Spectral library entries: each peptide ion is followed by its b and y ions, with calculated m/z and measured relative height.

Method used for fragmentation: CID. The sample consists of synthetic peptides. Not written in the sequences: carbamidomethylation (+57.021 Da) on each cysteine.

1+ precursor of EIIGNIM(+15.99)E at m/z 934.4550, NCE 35
[295.0958,11.0] [y(2)]
[356.2180,1.0] [b(3)]
[408.1799,14.0] [y(3)]
[522.2228,5.0] [y(4)]
[527.2824,15.0] [b(5)]
[579.2443,37.0] [y(5)]
[640.3665,40.0] [b(6)]
[692.3284,100.0] [y(6)]
[787.4019,23.0] [b(7)]
[805.4124,1.0] [y(7)]

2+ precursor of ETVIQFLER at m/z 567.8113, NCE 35
[175.1190,8.0] [y(1)]
[231.0975,3.0] [b(2)]
[304.1616,24.0] [y(2)]
[330.1660,7.0] [b(3)]
[346.6899,2.0] [y(5)(2+)]
[403.2320,13.0] [y(6)(2+)]
[417.2456,33.0] [y(3)]
[443.2500,7.0] [b(4)]
[452.7662,7.0] [y(7)(2+)]
[571.3086,2.0] [b(5)]
[692.3726,100.0] [y(5)]
[718.3770,2.0] [b(6)]
[805.4567,33.0] [y(6)]
[831.4611,4.0] [b(7)]
[904.5251,13.0] [y(7)]
[960.5037,2.0] [b(8)]

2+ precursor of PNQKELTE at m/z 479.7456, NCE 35
[148.0604,33.0] [y(1)]
[212.1030,45.0] [b(2)]
[249.1081,84.6] [y(2)]
[340.1616,30.8] [b(3)]
[355.6952,7.7] [b(6)(2+)]
[362.1922,15.4] [y(3)]
[374.1978,8.8] [y(6)(2+)]
[406.2191,79.1] [b(7)(2+)]
[431.2193,7.7] [y(7)(2+)]
[468.2565,19.8] [b(4)]
[491.2348,4.4] [y(4)]
[597.2991,25.3] [b(5)]
[619.3297,42.8] [y(5)]
[710.3832,100.0] [b(6)]
[747.3883,65.9] [y(6)]
[811.4308,51.7] [b(7)]
[861.4312,47.2] [y(7)]

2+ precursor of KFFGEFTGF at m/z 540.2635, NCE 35
[166.0863,49.0] [y(1)]
[223.1077,50.0] [y(2)]
[240.6339,1.0] [b(4)(2+)]
[276.1707,16.3] [b(2)]
[305.1552,2.0] [b(5)(2+)]
[324.1554,21.4] [y(3)]
[378.6894,3.1] [b(6)(2+)]
[423.2391,29.6] [b(3)]
[429.2133,10.2] [b(7)(2+)]
[457.7240,100.0] [b(8)(2+)]
[471.2238,85.7] [y(4)]
[480.2605,19.4] [b(4)]
[600.2664,10.2] [y(5)]
[609.3031,91.8] [b(5)]
[657.2878,26.5] [y(6)]
[756.3715,34.7] [b(6)]
[804.3563,33.7] [y(7)]
[857.4192,74.5] [b(7)]
[914.4407,92.9] [b(8)]
[951.4247,2.0] [y(8)]

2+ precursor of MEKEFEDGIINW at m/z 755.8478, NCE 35
[261.0904,4.0] [b(2)]
[319.1401,60.0] [y(2)]
[389.1853,4.0] [b(3)]
[432.2242,40.0] [y(3)]
[518.2279,13.0] [b(4)]
[540.2393,11.0] [b(9)(2+)]
[545.3082,4.0] [y(4)]
[596.7814,4.0] [b(10)(2+)]
[602.3297,14.0] [y(5)]
[653.8029,64.0] [b(11)(2+)]
[665.2963,21.0] [b(5)]
[690.3275,8.0] [y(11)(2+)]
[717.3566,24.0] [y(6)]
[794.3389,23.0] [b(6)]
[846.3992,17.0] [y(7)]
[909.3658,29.0] [b(7)]
[966.3873,10.0] [b(8)]
[993.4677,7.0] [y(8)]
[1079.4714,71.0] [b(9)]
[1122.5103,10.0] [y(9)]
[1192.5554,100.0] [b(10)]
[1250.6052,11.0] [y(10)]
[1306.5984,25.0] [b(11)]
[1379.6478,1.0] [y(11)]

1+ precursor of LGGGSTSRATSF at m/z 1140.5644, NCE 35
[354.1660,6.0] [y(3)]
[425.2031,4.0] [y(4)]
[473.2354,2.0] [b(6)]
[560.2675,3.0] [b(7)]
[581.3042,8.0] [y(5)]
[668.3362,23.0] [y(6)]
[716.3686,100.0] [b(8)]
[769.3839,17.0] [y(7)]
[787.4057,18.0] [b(9)]
[856.4159,13.0] [y(8)]
[888.4534,18.0] [b(10)]
[913.4374,23.0] [y(9)]
[970.4589,61.0] [y(10)]
[975.4854,69.0] [b(11)]
[1027.4803,15.0] [y(11)]

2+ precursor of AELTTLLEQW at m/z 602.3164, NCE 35
[205.0972,8.3] [y(1)]
[333.1557,16.7] [y(2)]
[462.1983,41.7] [y(3)]
[575.2824,100.0] [y(4)]
[629.3505,75.0] [b(6)]
[688.3665,16.7] [y(5)]
[742.4345,50.0] [b(7)]
[789.4141,16.7] [y(6)]
[871.4771,16.7] [b(8)]
[999.5357,16.7] [b(9)]